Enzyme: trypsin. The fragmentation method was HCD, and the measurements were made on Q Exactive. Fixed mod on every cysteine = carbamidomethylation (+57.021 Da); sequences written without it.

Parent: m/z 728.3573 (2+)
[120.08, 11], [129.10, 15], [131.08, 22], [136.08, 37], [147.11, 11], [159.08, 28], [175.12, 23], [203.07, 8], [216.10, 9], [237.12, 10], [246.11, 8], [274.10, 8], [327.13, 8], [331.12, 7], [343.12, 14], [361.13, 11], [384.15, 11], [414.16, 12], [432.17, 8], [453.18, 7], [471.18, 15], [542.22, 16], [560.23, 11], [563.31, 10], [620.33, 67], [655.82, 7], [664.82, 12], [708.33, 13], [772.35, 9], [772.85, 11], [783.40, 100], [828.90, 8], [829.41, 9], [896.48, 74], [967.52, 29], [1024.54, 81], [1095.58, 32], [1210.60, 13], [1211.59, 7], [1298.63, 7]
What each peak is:
175.12: y(1) +R
563.31: y(5)
620.33: y(6) +G
783.40: y(7) +Y
896.48: y(8) +L
967.52: y(9) +A
1024.54: y(10) +G
1095.58: y(11) +A
1210.60: y(12) +D
159.08: b(2) +SA
246.11: b(3) +S
361.13: b(4) +D
432.17: b(5) +A
560.23: b(7) +GA
343.12: b(4)-H2O
414.16: b(5)-H2O
471.18: b(6)-H2O
542.22: b(7)-H2O
131.08: a(2)
203.07: int SD
274.10: int ASD
331.12: int SDAG
136.08: immonium Y
Likeliest peptide: SASDAGALYGSVTTR
Match confidence: near certain
Competing matches: none close
Modifications: none
Explained intensity: 79%
Bonds covered: 10 of 14
Residues the ladder does not order: S1-A2, S11-T14